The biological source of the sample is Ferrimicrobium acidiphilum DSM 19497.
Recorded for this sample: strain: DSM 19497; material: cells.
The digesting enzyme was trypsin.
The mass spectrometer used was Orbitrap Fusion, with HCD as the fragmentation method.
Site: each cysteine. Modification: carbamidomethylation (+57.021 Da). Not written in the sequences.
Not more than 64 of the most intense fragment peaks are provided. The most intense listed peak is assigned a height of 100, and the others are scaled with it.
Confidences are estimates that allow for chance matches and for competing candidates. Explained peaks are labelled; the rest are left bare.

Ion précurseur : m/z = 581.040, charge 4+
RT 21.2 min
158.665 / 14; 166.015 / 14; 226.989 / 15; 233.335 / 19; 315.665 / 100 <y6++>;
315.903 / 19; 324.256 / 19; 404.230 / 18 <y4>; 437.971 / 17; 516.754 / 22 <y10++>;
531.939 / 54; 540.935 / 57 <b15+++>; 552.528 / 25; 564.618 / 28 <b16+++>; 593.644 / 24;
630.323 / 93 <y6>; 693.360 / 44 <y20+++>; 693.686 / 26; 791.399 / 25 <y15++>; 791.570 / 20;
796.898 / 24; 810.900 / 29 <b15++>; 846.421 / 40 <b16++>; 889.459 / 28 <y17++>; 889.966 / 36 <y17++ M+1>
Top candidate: DQDGKPVDALHIHGHAPEAASR (prob. 90%)
Bond coverage: 7 of 21
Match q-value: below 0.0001
From protein: Phosphoribulokinase (prk, A0A0D8FVP7)
Position in protein: 241-262
Neutral mass: 2320.131 Da
Residues the ladder does not order: D1-Q2, D3-K5, P6-V7, D8-I12, H13-H15, P17-E18, A19-R22